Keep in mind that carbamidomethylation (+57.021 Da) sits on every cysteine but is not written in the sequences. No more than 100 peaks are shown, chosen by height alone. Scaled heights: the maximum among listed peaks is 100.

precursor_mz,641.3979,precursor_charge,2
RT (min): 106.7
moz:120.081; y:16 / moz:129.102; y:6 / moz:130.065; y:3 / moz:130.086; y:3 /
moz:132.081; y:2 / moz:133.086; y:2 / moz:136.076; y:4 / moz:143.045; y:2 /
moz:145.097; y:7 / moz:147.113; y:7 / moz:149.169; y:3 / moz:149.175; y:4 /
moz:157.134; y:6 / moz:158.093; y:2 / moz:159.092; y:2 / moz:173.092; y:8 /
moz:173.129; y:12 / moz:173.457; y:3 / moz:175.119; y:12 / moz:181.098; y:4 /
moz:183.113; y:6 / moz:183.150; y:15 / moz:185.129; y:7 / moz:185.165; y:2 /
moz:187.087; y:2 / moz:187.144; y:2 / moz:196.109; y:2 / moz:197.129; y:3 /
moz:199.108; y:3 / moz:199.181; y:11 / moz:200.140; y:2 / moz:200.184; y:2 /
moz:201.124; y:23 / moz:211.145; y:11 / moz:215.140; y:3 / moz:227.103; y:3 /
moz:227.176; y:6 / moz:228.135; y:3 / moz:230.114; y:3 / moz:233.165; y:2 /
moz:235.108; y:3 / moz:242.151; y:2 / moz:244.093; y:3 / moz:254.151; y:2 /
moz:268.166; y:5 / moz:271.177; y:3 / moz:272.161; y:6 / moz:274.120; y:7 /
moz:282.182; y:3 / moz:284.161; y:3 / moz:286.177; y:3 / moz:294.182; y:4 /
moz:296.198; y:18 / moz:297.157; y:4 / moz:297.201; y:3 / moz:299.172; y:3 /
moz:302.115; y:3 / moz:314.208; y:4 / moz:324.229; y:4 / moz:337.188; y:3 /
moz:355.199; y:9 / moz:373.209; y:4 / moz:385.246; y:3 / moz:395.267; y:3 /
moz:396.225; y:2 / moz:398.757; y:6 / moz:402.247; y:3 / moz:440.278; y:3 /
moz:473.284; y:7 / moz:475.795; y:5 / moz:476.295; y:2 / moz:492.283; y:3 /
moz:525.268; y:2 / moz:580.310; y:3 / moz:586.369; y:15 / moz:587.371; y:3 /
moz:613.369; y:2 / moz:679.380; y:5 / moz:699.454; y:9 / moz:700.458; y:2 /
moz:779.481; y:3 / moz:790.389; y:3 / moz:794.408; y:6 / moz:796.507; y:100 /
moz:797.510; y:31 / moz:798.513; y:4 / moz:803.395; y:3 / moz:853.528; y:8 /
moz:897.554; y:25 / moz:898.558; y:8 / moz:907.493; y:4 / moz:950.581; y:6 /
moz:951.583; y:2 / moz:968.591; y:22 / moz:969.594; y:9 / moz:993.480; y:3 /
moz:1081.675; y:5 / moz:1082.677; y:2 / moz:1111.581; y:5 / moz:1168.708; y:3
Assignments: y1 = 175.12, y3 = 402.25, y4 = 473.28, y5 = 586.37, y6 = 699.45, y7 = 796.51, y7^2+ = 398.76, y8 = 897.55, y9 = 968.59, y10 = 1081.68, y11 = 1168.71, b2 = 201.12, b3 = 314.21, b4 = 385.25, y1-NH3 = 158.09, y2-NH3 = 271.18, y7-NH3 = 779.48, y8-H2O^2+ = 440.28, y9-H2O = 950.58, y9-H2O^2+ = 475.80, b2-H2O = 183.11, b3-H2O = 296.20, a2 = 173.13, int(LA-CO) = 157.13, int(TP-H2O) = 181.10, int(PI-CO) = 183.15, int(LA) = 185.13, int(TP) = 199.11, int(IL-CO) = 199.18, int(NL-CO) = 200.14, int(PI) = 211.15, int(IL) = 227.18, int(NL) = 228.14, int(SLA-H2O) = 254.15, int(LAT-H2O) = 268.17, int(SLA) = 272.16, int(LAT) = 286.18, int(LAN) = 299.17, int(PIL) = 324.23, int(SLAT) = 373.21, int(PILA) = 395.27, int(IL-CO) M+1 = 200.18, b3-H2O M+1 = 297.20, y9-H2O^2+ M+1 = 476.30, y5 M+1 = 587.37, y6 M+1 = 700.46, y7 M+1 = 797.51, y7 M+2 = 798.51, y8 M+1 = 898.56, y9-H2O M+1 = 951.58, y9 M+1 = 969.59, y10 M+1 = 1082.68
Interpretation: LSLATPILANLR, near certain, 99%
Molecular formula: C58H104N16O16; Error: -0.3 ppm; Intensity explained: 71%; Bond coverage: 10 of 11; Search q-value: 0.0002; Protein match: Ribonucleoside-diphosphate reductase (HMPREF0397_1717, D5RET2); Protein positions: 205-216; Organism: Fusobacterium nucleatum; Measured neutral mass: 1280.781 Da; Order taken from the database: N10-L11
Further peaks fit a co-eluting peptide: TAGFLDVYIER (2+, m/z 642.33): b2 = 173.09, b3 = 230.11, y4 = 580.31, y5 = 679.38, y6 = 794.41, y7 = 907.49, y9 = 1111.58

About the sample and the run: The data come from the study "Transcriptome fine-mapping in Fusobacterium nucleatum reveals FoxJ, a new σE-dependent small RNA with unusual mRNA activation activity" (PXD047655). The sample was taken from Fusobacterium nucleatum subsp. nucleatum ATCC 23726. Conditions of this sample: strain: ATCC 23726; material: cells; genome: NZ_CP028109.1. Digestion was done with trypsin. MS2 spectra: HCD, acquired on Orbitrap Fusion.